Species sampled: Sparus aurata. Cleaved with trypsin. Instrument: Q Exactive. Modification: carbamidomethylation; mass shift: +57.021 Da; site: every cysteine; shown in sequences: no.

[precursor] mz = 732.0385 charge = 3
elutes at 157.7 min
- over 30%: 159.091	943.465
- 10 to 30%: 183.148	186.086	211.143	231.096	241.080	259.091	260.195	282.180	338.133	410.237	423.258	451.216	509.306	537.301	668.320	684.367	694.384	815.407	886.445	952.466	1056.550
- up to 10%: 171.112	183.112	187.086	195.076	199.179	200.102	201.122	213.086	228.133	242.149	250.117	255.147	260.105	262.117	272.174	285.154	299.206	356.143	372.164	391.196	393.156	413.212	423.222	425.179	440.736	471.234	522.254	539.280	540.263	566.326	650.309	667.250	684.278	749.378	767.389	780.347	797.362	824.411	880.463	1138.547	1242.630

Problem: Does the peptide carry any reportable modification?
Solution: No modifications to list.

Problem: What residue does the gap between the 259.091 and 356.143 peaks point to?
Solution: The interval measures 97.052 and matches proline (P), residue mass 97.053.

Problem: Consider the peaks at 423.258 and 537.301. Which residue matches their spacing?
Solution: Measured gap 114.043 versus residue mass 114.043: a match to asparagine (N).

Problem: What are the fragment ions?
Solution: 260.195 -> y2+; 423.258 -> y3+; 537.301 -> y4+; 684.367 -> y5+; 815.407 -> y6+; 886.445 -> y7+; 943.465 -> y8+; 1056.550 -> y9+; 1242.630 -> y10+; 259.091 -> b2+; 356.143 -> b3+; 540.263 -> b5+; 668.320 -> b6+; 767.389 -> b7+; 824.411 -> b8+; 952.466 -> b9+; 1138.547 -> b10+; 241.080 -> b2-H2O+; 338.133 -> b3-H2O+; 451.216 -> b4-H2O+; 522.254 -> b5-H2O+; 650.309 -> b6-H2O+; 749.378 -> b7-H2O+; 231.096 -> a2+; 171.112 -> int. LG; 183.148 -> int. PL-CO; 186.086 -> int. GQ; 200.102 -> int. AQ; 211.143 -> int. PL; 228.133 -> int. QV; 242.149 -> int. LGA; 260.105 -> int. GAM; 262.117 -> int. FN; 282.180 -> int. PLA; 285.154 -> int. QVG; 372.164 -> int. GQW; 391.196 -> int. NYL; 393.156 -> int. MFN; 410.237 -> int. PLAQ; 413.212 -> int. QVGQ; 425.179 -> int. FNY; 471.234 -> int. VGQW; 509.306 -> int. PLAQV; 566.326 -> int. PLAQVG; 159.091 -> imm W

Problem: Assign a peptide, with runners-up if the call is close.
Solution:
* EEPLAQVGQWLGAMFNYLK (confidence 0.99)

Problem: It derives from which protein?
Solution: Glycogen debranching enzyme (AGL, A0A671UFB2), residues 988 to 1006.

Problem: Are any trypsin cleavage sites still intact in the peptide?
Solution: It has none.

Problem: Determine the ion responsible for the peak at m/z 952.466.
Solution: m/z 952.466 is due to b9+, that is, the first 9 residues (EEPLAQVGQ), charge 1+.